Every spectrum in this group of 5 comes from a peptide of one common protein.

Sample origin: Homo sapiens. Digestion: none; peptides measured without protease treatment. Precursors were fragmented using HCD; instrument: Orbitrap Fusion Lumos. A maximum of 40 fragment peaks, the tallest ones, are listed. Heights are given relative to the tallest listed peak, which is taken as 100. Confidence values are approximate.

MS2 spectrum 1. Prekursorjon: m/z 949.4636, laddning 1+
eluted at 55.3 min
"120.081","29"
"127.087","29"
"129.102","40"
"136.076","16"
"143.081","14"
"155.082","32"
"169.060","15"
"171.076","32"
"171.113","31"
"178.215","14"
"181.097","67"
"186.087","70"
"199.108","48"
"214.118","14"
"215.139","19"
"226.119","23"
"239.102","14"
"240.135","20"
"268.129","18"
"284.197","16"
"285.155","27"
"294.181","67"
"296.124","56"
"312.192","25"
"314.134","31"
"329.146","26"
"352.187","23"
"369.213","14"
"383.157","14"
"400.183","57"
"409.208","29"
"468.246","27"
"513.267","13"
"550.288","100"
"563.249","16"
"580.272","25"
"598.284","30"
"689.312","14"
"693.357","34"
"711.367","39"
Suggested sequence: ANVDPTIGY (high)
Fragment ions: immonium Y at 136.076, b2 at 186.087, y2 at 239.102, b3 at 285.155, internal PTI-H2O at 294.181, internal DPT-H2O at 296.124, internal PTI at 312.192, internal DPT at 314.134, internal NVD at 329.146, y3 at 352.187, internal PTIG at 369.213, b4-NH3 at 383.157, b4 at 400.183, y5 at 550.288, b6-H2O at 580.272, b6 at 598.284, b7-H2O at 693.357, b7 at 711.367

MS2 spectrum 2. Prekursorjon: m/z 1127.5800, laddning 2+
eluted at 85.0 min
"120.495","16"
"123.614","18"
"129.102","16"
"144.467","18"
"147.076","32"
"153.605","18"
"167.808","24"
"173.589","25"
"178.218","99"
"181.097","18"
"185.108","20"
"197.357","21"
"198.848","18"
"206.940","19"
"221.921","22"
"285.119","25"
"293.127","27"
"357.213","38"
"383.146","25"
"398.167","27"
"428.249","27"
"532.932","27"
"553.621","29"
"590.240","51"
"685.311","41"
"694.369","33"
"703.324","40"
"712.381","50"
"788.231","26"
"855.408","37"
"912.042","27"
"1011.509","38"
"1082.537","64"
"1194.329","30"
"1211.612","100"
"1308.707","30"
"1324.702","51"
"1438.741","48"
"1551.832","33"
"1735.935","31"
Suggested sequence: SSQSEALLNITNNGIHFAPLQ (high)
Fragment ions: y1 at 147.076, b3-H2O at 285.119, y3 at 357.213, y4 at 428.249, b6 at 590.240, b7-H2O at 685.311, b7 at 703.324, y6 at 712.381, y11 at 1211.612, y12 at 1324.702, y13 at 1438.741, y14 at 1551.832, y16 at 1735.935

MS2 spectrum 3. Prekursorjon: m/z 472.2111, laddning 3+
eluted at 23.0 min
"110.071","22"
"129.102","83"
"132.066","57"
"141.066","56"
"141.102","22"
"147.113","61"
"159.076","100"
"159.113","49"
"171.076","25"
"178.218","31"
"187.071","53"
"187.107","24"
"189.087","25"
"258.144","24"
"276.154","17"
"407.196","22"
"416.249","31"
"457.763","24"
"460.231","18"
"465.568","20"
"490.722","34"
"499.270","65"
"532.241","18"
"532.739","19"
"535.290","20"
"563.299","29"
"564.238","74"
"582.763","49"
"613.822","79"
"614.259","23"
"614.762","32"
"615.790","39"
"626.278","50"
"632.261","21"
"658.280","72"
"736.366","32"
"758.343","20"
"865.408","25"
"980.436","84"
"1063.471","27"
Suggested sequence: VSTM[+15.9949]DENSKMEK (high)
Fragment ions: y1-H2O at 129.102, y1 at 147.113, a2 at 159.113, b2 at 187.107, y2-H2O at 258.144, y2 at 276.154, y3 at 407.196, y8(2+) at 490.722, y9-CH4SO(2+) at 532.241, y9-CH4SO(2+) iso1 at 532.739, y4 at 535.290, y9(2+) at 564.238, y10-CH4SO(2+) at 582.763, y10(2+) at 614.762, y11-CH4SO(2+) at 626.278, y11(2+) at 658.280, y6 at 736.366, y7 at 865.408, y8 at 980.436, y9-CH4SO at 1063.471

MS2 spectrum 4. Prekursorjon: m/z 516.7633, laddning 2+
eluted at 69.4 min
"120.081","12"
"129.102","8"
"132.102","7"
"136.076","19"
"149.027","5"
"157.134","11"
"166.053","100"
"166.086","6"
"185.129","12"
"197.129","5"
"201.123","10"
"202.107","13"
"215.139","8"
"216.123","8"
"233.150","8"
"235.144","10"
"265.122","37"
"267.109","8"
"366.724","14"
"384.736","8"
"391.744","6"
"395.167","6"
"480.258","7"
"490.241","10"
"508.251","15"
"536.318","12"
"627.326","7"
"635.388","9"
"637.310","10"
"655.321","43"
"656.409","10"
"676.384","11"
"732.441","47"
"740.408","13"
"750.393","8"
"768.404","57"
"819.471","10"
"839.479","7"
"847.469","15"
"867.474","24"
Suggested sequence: EHAGLFLVM[+15.9949] (high)
Fragment ions: immonium F at 120.081, y1 at 166.053, y2-CH4SO at 201.123, y2 at 265.122, b2 at 267.109, b4 at 395.167, a5 at 480.258, b5-H2O at 490.241, b5 at 508.251, a6 at 627.326, b6-H2O at 637.310, b6 at 655.321, a7 at 740.408, b7-H2O at 750.393, b7 at 768.404, a8 at 839.479, b8 at 867.474

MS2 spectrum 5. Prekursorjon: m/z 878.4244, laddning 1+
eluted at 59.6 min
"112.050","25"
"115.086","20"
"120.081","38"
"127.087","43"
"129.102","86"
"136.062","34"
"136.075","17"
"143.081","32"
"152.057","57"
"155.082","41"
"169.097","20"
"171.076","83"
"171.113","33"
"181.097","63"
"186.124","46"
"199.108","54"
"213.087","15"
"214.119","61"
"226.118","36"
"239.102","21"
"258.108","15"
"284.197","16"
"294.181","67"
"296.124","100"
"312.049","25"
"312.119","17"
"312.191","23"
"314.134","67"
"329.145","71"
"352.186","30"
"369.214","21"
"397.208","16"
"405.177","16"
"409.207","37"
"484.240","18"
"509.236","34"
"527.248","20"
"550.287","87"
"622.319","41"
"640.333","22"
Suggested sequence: NVDPTIGY (high)
Fragment ions: immonium Y at 136.075, a2 at 186.124, b2 at 214.119, y2 at 239.102, internal PTI-H2O at 294.181, internal DPT-H2O at 296.124, internal PTI at 312.191, internal DPT at 314.134, b3 at 329.145, y3 at 352.186, internal PTIG at 369.214, b5-H2O at 509.236, b5 at 527.248, y5 at 550.287, b6-H2O at 622.319, b6 at 640.333

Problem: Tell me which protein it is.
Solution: Short/branched chain specific acyl-CoA dehydrogenase, mitochondrial (ACADSB, P45954).

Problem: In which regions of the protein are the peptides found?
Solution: SSQSEALLNITNNGIHFAPLQ (35-55), VSTMDENSKMEK (80-91), EHAGLFLVM (212-220), ANVDPTIGY (221-229), NVDPTIGY (222-229).

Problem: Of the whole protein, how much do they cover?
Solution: 12% (51 of 432 residues).